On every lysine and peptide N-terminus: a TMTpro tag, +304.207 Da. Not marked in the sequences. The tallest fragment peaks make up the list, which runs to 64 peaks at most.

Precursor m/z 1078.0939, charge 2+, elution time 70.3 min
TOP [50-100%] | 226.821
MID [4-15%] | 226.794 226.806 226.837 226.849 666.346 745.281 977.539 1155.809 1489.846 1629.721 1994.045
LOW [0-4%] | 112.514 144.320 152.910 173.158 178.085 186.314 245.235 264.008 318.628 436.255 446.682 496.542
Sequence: MTEPLTETPELSAK
Conf.: 60%
Precursor neutral mass: 2154.173 Da
Ion assignments: 436.255 = b1+, 666.346 = b3+, 977.539 = b6+, 1489.846 = y11+

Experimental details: The sample was digested using trypsin. Instrument for these spectra: Orbitrap Fusion Lumos.